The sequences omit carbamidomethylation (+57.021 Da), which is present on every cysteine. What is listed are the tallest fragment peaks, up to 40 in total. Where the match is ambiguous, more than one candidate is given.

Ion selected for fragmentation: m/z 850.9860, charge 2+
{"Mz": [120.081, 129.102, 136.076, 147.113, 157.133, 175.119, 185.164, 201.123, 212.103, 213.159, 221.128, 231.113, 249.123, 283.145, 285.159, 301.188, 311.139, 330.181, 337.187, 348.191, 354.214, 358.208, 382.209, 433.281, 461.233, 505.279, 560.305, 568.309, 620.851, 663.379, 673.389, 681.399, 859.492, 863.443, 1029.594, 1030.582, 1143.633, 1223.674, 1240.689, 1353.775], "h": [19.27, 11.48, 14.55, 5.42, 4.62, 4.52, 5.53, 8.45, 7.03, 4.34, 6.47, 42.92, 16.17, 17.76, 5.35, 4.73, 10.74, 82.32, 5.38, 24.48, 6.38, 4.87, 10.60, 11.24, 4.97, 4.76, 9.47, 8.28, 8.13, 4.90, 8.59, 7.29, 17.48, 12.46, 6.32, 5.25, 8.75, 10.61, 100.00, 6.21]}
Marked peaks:
y1 +K	147.113
y4 +NEA	461.233
y5 +V	560.305
y6 +I	673.389
y8 +SV	859.492
y10 +GI	1029.594
y11 +N	1143.633
y12 +P	1240.689
y12^2	620.851
y13 +I	1353.775
b2 +FT	249.123
b3 +V	348.191
y1-H2O	129.102
y2-NH3	201.123
y12-NH3	1223.674
b2-H2O	231.113
b3-H2O	330.181
a2	221.128
internal-VI-CO	185.164
internal-PN	212.103
internal-VI	213.159
internal-IPNG	382.209
internal-PNGISV	568.309
imm F	120.081
Rank 1: FTVIPNGISVIVNEAK
Assignment confidence: confident
Modified residues: none | Elemental formula: C78H129N19O23 | Calculated monoisotopic mass: 1699.9509 Da | Error: +3.9 ppm | Share of listed intensity explained: 78% | Bond coverage: 10 of 15 | Measured neutral mass: 1699.957 Da

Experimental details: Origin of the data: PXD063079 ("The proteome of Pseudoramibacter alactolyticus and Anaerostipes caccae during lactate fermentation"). Organisms in this study: Anaerostipes caccae and Pseudoramibacter alactolyticus. Conditions of this sample: material: cells; time: mid-exponential phase. Protein cleavage by trypsin. Precursors were fragmented using HCD; instrument: Q Exactive.